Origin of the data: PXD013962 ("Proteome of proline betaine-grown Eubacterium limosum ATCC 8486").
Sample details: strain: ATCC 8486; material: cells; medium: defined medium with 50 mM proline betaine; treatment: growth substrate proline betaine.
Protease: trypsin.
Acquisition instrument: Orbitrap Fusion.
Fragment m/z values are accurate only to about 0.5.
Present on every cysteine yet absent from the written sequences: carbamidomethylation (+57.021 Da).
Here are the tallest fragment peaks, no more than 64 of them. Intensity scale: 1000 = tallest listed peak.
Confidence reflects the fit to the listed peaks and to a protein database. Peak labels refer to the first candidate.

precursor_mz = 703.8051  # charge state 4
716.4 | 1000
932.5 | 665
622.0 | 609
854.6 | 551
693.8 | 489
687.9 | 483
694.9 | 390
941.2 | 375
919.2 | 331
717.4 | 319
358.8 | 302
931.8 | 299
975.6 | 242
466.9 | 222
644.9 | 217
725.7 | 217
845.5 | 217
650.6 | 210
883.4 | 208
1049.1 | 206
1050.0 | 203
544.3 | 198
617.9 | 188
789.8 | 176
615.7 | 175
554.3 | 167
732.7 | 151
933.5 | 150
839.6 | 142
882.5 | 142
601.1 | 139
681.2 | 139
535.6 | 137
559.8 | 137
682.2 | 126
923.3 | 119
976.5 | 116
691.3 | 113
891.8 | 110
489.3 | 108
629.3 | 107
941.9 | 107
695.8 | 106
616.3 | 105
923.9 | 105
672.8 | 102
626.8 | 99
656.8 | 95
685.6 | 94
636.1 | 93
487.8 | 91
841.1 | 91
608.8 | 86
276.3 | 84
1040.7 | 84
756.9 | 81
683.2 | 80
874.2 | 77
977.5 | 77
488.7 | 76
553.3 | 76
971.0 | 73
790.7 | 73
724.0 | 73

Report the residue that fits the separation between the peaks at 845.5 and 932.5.
The gap equals 87.0 and corresponds to serine (S), which has a residue mass of 87.0.

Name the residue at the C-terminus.
The residue is lysine (K).

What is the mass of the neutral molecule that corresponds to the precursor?
2811.191 Da; that is (m/z − 1.00728) times 4.

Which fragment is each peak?
m/z 276.3: y2
m/z 716.4: y6
m/z 358.8: y6^2
m/z 845.5: y7
m/z 932.5: y8
m/z 466.9: y8^2
m/z 725.7: y13^2
m/z 789.8: y14^2
m/z 854.6: y15^2
m/z 919.2: y16^2
m/z 553.3: b9^2
m/z 617.9: b10^2
m/z 732.7: b12^2
m/z 941.2: b16^2
m/z 1049.1: b18^2
m/z 724.0: b12-H2O^2
m/z 882.5: b15-H2O^2
m/z 975.6: b17-H2O^2
m/z 717.4: y6 iso1
m/z 933.5: y8 iso1

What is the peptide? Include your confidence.
REETEDDTEEETTESVSEPETIEK (99%)